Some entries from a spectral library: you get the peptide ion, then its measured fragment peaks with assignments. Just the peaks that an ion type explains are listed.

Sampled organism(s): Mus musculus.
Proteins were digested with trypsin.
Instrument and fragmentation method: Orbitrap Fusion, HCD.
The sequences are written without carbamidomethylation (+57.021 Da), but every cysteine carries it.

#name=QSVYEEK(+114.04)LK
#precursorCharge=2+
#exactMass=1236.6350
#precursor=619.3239
#mz	norm. int.	Ion
101.071	4.7	a1
129.102	11.1	y1-H2O
130.086	8.0	y1-NH3
136.076	62.1	Imm-Y
147.113	15.0	y1
188.103	12.3	a2
198.087	22.3	b2-H2O
199.070	6.2	b2-NH3
216.098	15.5	b2
260.197	11.1	y2
265.118	7.0	YE-CO internal
293.113	12.4	YE internal
297.155	19.6	b3-H2O
315.166	12.4	b3
356.230	6.2	K(+114.04)L internal
372.186	5.6	EK(+114.04) internal
422.155	4.2	YEE internal
461.205	6.4	b4-NH3
462.248	4.3	y6++
467.259	3.9	EK(+114.04)L-H2O internal
485.271	5.5	EK(+114.04)L internal
501.228	8.8	EEK(+114.04) internal
502.335	25.8	y3
589.260	6.6	b5-H2O
610.320	70.2	precursor-H2O++
613.366	10.4	y4-H2O
614.319	3.8	EEK(+114.04)L internal
631.378	43.5	y4
664.292	7.8	YEEK(+114.04) internal
718.302	7.4	b6-H2O
742.414	17.3	y5-H2O
760.420	68.1	y5
923.483	100.0	y6
960.447	9.3	b7-H2O
1022.552	38.3	y7
1073.534	7.3	b8-H2O
1109.587	18.6	y8
//
ID confidence: 0.99

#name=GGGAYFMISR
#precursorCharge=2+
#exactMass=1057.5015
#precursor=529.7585
#mz	norm. int.	Ion
115.049	7.4	b2
120.081	25.6	Imm-F
136.076	41.2	Imm-Y
172.071	26.7	b3
175.119	15.0	y1
215.113	24.6	a4
243.108	17.4	b4
262.150	12.3	y2
358.209	5.2	y3-NH3
375.235	13.9	y3
506.275	40.7	y4
653.343	100.0	y5
816.408	82.8	y6
887.448	8.7	y7
//
ID confidence: 0.99

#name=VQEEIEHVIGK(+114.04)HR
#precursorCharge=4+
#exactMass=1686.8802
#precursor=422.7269
#mz	norm. int.	Ion
102.055	8.9	Imm-E
110.071	37.3	Imm-H
175.119	27.0	y1
209.140	11.6	HV-CO internal
211.107	8.1	b2-NH3
228.134	9.1	b2
231.097	5.4	EE-CO internal
237.134	11.2	HV internal
241.081	17.7	EE-H2O internal
249.098	14.9	EH-H2O internal
259.091	5.3	EE internal
267.109	18.4	EH internal
277.662	4.9	y3++
312.177	12.7	y2
348.165	7.1	EHV-H2O internal
362.713	6.3	y5++
366.177	13.0	EHV internal
380.193	12.2	IEH internal
479.264	6.6	IEHV internal
480.778	26.5	y7++
536.293	11.6	y8-H2O++
545.299	12.0	y8++
554.316	19.9	y3
594.314	4.9	y4-NH3
601.841	11.1	y9++
657.357	8.7	y10-H2O++
666.363	8.7	y10++
707.399	6.2	y5-NH3
724.421	100.0	y5
823.490	45.6	y6
848.381	5.2	b7-NH3
960.554	8.0	y7
//
ID confidence: 0.99

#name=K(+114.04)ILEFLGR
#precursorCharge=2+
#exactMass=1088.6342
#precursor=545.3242
#mz	norm. int.	Ion
120.081	2.6	Imm-F
175.119	3.4	y1
232.140	5.4	y2
243.134	1.6	LE internal
328.197	1.3	y3-NH3
328.234	19.0	a2
339.202	1.4	b2-NH3
345.223	4.5	y3
356.227	5.2	b2
390.202	1.5	LEF internal
441.318	1.6	a3
469.314	3.7	b3
475.267	1.2	y4-NH3
492.292	14.3	y4
536.317	1.2	precursor-H2O++
598.356	1.2	b4
603.331	1.7	y5-H2O
621.335	24.5	y5
717.395	1.4	y6-NH3
734.419	100.0	y6
745.414	1.4	b5
847.503	24.0	y7
858.498	1.2	b6
//
ID confidence: 0.99

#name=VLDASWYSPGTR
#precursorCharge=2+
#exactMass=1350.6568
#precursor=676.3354
#mz	norm. int.	Ion
136.075	2.3	Imm-Y
159.076	2.6	AS internal
159.091	5.6	Imm-W
175.119	6.0	y1
185.165	50.3	a2
187.070	2.9	DA internal
213.159	20.2	b2
229.117	5.8	LD internal
256.093	3.0	DAS-H2O internal
274.105	3.4	DAS internal
300.156	4.8	LDA internal
328.187	25.3	b3
371.226	1.8	a4
387.188	1.4	LDAS internal
399.222	3.4	b4
413.213	12.2	y4-NH3
430.240	23.1	y4
460.182	1.4	DASW internal
468.244	2.2	b5-H2O
486.254	1.5	b5
500.245	3.4	y5-NH3
517.273	33.4	y5
654.326	1.7	b6-H2O
662.326	2.6	y6-H2O
663.313	2.4	y6-NH3
680.336	62.6	y6
849.391	2.1	y7-NH3
866.414	55.3	y7
935.431	4.8	y8-H2O
953.446	64.6	y8
1006.471	1.8	y9-H2O
1024.483	34.9	y9
1122.489	4.7	y10-NH3
1139.510	100.0	y10
1252.603	8.1	y11
//
ID confidence: 0.99